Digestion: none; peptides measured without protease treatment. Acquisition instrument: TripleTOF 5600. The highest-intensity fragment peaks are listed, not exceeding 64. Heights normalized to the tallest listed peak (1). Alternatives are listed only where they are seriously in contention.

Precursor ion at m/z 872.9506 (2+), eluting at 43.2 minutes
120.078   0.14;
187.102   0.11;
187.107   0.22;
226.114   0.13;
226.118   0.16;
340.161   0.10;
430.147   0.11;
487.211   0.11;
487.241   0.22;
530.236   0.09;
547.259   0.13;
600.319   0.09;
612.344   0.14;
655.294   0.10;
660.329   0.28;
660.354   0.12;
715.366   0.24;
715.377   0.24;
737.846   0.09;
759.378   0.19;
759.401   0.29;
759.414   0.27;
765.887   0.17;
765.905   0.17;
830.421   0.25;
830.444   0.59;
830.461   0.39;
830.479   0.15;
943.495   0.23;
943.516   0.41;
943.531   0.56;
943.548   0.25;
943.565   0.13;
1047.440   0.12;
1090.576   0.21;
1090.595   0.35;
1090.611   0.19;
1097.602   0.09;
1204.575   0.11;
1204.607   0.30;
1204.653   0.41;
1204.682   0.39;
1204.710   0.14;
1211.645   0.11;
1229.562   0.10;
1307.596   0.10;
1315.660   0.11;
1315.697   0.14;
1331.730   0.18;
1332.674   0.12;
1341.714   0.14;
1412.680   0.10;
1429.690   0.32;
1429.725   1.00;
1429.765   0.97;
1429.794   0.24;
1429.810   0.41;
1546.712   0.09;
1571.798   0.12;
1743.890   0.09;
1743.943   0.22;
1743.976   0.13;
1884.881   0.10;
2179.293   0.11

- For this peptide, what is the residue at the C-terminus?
  E (glutamate).

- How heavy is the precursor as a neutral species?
  1743.887 Da, obtained as 2 × (m/z − 1.00728).

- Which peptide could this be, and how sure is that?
    DVTPQNFLAVLRGDAE, 0.99

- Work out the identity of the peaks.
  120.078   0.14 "immonium F";
187.102   0.11 "?";
187.107   0.22 "a2";
226.114   0.13 "?";
226.118   0.16 "?";
340.161   0.10 "int(PQN)";
430.147   0.11 "?";
487.211   0.11 "?";
487.241   0.22 "?";
530.236   0.09 "y5-NH3";
547.259   0.13 "y5";
600.319   0.09 "int(PQNFL)";
612.344   0.14 "?";
655.294   0.10 "b6";
660.329   0.28 "y6";
660.354   0.12 "?";
715.366   0.24 "?";
715.377   0.24 "y13(2+)";
737.846   0.09 "?";
759.378   0.19 "?";
759.401   0.29 "y7";
759.414   0.27 "?";
765.887   0.17 "?";
765.905   0.17 "y14(2+)";
830.421   0.25 "?";
830.444   0.59 "y8";
830.461   0.39 "?";
830.479   0.15 "?";
943.495   0.23 "?";
943.516   0.41 "y9";
943.531   0.56 "?";
943.548   0.25 "?";
943.565   0.13 "?";
1047.440   0.12 "?";
1090.576   0.21 "?";
1090.595   0.35 "y10";
1090.611   0.19 "?";
1097.602   0.09 "?";
1204.575   0.11 "?";
1204.607   0.30 "?";
1204.653   0.41 "y11";
1204.682   0.39 "?";
1204.710   0.14 "?";
1211.645   0.11 "?";
1229.562   0.10 "?";
1307.596   0.10 "?";
1315.660   0.11 "y12-NH3";
1315.697   0.14 "?";
1331.730   0.18 "?";
1332.674   0.12 "y12";
1341.714   0.14 "?";
1412.680   0.10 "y13-NH3";
1429.690   0.32 "?";
1429.725   1.00 "y13";
1429.765   0.97 "?";
1429.794   0.24 "?";
1429.810   0.41 "?";
1546.712   0.09 "?";
1571.798   0.12 "?";
1743.890   0.09 "?";
1743.943   0.22 "?";
1743.976   0.13 "?";
1884.881   0.10 "?";
2179.293   0.11 "?"

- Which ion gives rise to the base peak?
  Ion: y13. m/z: 1429.725. Corresponds to the last 13 residues (PQNFLAVLRGDAE), charge 1+.